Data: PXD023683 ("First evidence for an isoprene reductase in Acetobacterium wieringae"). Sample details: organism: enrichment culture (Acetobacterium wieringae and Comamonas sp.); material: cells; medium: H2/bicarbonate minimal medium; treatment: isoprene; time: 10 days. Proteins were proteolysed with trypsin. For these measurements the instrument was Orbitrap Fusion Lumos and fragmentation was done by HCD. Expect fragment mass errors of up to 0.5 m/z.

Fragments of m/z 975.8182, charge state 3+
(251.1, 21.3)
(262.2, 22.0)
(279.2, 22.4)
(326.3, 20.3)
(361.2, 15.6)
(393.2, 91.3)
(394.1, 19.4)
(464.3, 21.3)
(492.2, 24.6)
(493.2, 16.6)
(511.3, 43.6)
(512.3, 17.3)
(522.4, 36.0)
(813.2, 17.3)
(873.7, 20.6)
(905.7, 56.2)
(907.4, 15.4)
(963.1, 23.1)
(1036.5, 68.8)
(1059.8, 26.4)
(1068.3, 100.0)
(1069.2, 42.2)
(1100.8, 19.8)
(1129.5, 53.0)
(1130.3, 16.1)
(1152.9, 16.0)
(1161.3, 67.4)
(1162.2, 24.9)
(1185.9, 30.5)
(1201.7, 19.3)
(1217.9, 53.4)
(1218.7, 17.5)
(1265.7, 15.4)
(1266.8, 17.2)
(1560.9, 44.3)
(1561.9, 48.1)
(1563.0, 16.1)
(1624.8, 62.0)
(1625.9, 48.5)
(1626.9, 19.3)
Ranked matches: {"MFNVLGEPIDGKPFDTTGVTM[+15.9949]HPIHR": 0.90}
Mods: oxidation on M21; Chemical formula: C130H201N35O38S2; Error: +0.5 ppm; Share of listed intensity explained: 52%; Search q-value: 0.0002; Precursor neutral mass: 2924.433 Da; Residues whose order the peaks leave open: M1-F2, G6-E7, P8-I9, G11-K12, P13-D15, T16-V19, T20-H22, P23-R26
Assignments: y(19) 2+ = 1068.3, b(3) = 393.2, y(21) 2+ = 1161.3, y(14) = 1624.8, y(16) 2+ = 905.7, y(22) 2+ = 1217.9, y(14) isotope = 1625.9, y(4) = 522.4, b(4) = 492.2, y(17) 2+ = 963.1, b(2) = 279.2, a(2) = 251.1, a(4) = 464.3, b(3) isotope = 394.1, y(14) 2+ = 813.2, y(11) = 1265.7, y(7) = 907.4